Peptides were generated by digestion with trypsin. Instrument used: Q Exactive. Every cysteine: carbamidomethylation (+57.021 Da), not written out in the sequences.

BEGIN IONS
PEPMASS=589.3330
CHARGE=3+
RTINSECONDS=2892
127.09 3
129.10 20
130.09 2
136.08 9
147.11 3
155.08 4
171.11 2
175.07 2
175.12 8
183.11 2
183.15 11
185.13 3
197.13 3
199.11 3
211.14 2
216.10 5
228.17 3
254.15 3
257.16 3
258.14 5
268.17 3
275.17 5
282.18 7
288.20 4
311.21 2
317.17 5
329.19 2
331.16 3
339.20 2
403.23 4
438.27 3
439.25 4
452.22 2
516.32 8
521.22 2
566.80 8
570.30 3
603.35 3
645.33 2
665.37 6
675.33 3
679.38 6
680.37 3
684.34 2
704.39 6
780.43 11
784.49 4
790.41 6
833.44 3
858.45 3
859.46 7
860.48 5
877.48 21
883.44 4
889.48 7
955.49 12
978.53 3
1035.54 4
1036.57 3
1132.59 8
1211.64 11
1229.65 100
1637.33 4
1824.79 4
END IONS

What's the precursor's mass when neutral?
It is 1764.977 Da, since (m/z − 1.00728) × 3 gives that value.

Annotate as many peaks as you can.
* 127.09 = internal GP-CO
* 129.10 = a2+
* 130.09 = y1-NH3+
* 147.11 = y1+
* 155.08 = internal GP
* 171.11 = internal AV
* 183.15 = internal PI-CO
* 185.13 = internal IA
* 197.13 = internal VP
* 211.14 = internal PI
* 254.15 = b3+
* 257.16 = y2-H2O+
* 258.14 = y2-NH3+
* 268.17 = internal GPI
* 275.17 = y2+
* 282.18 = internal PIA
* 339.20 = internal GPIA
* 438.27 = b5+
* 566.80 = y10++
* 665.37 = y5+
* 680.37 = b14-NH3++
* 978.53 = y8+
* 1035.54 = y9+
* 1132.59 = y10+
* 1211.64 = y11-H2O+
* 1229.65 = y11+

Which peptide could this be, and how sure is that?
1. VGPIAVPPGEAIKFDQK, probability 99%

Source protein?
Increased recombination centers protein 22-1 (IRC22-1, Q59YF4), residues 97 to 113; the same sequence is also encoded elsewhere (other genes: 1).

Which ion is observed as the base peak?
Peak at m/z 1229.65, assigned y11+: the last 11 residues (PPGEAIKFDQK), charge 1+.

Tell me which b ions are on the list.
b3 and b5.

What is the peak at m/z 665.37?
Ion y5+ is the peak at m/z 665.37: the last 5 residues (KFDQK), charge 1+.